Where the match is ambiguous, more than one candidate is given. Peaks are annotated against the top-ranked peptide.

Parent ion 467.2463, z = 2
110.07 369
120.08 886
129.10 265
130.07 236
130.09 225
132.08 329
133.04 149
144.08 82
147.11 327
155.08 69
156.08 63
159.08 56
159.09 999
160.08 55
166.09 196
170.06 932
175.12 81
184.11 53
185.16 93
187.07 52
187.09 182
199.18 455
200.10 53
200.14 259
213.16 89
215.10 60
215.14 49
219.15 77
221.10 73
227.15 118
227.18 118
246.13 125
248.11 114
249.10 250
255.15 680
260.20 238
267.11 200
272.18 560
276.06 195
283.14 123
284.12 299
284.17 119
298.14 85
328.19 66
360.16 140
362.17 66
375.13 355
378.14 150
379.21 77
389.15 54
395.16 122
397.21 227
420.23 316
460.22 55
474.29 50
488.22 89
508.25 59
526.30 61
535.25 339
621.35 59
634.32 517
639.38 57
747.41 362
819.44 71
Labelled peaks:
- 129.10: y1-18
- 130.09: y1-17
- 133.04: immonium C(cam)
- 147.11: y1
- 159.09: immonium W
- 260.20: y2
- 272.18: a2
- 328.19: internal LVD
- 375.13: internal VDC(+57.02)
- 389.15: internal DC(+57.02)I
- 420.23: y3
- 488.22: internal LVDC(+57.02)
- 535.25: y4
- 634.32: y5
- 747.41: y6
Suggested sequence: WLVDC(+57.02)IK, probability 99%
PTMs: carbamidomethylation on C5 | Precursor error: -1.0 ppm | Explained intensity: 36% | Bond coverage: 6 of 6 | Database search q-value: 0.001 | Taxon: Spodoptera frugiperda | Precursor neutral mass: 932.478 Da | Order not fixed by the main ion series: none

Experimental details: Species listed for the study: Spodoptera frugiperda and Trichoplusia ni. Conditions of this sample: strain: Sf21; material: cells; extract: tryptic peptides, high pH reversed-phase prefractionated; method: MaxQuant Andromeda peak list, HCD FTMS. Proteins were cut into peptides with trypsin. Fragments with a clear isotope pattern were recalculated as singly charged ions.